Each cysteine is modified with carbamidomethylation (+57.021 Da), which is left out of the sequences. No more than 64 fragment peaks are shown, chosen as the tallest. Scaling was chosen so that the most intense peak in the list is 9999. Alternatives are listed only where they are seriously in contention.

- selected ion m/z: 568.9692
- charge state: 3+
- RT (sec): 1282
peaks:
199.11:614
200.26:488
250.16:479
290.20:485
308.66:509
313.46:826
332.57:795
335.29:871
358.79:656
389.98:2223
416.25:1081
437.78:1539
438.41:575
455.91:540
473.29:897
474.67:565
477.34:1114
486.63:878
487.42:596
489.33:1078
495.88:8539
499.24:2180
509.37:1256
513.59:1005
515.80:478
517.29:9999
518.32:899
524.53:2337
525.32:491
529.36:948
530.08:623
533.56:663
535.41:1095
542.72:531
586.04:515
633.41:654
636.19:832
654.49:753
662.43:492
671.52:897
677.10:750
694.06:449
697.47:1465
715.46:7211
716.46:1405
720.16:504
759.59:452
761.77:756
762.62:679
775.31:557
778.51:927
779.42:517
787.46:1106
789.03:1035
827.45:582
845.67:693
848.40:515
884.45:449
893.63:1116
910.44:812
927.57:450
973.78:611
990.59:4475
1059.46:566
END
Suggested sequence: RTASTPTPDDKLFQK [0.99]
Intensity explained: 56%; Protein match: Carboxypeptidase N catalytic chain (CPN1, P15169); Taxon: Homo sapiens; Neutral mass: 1703.886 Da; Stretches of unproven order: R1-S4, P6-T7, D10-K11, L12-K15
Assignments: 517.29 [b(5)] | 495.88 [y(8)^2+] | 715.46 [b(7)] | 990.59 [y(8)] | 389.98 [y(6)^2+] | 499.24 [b(5)-H2O] | 697.47 [b(7)-H2O] | 716.46 [b(7) isotope] | 893.63 [y(7)] | 535.41 [y(4)] | 416.25 [b(4)] | 489.33 [a(5)] | 778.51 [y(6)] | 910.44 [b(9)-NH3] | 633.41 [b(12)-H2O^2+] | 779.42 [y(6) isotope] | 927.57 [b(9)]

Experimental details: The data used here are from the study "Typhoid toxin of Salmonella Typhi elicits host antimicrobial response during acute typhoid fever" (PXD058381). The biological material was derived from Homo sapiens. Conditions of this sample: material: blood plasma, immunodepleted of 14 abundant proteins. The digesting enzyme was trypsin. Precursors were fragmented using CID; instrument: LTQ Orbitrap Elite. Low-resolution MS/MS; allow 0.5 m/z on fragment masses.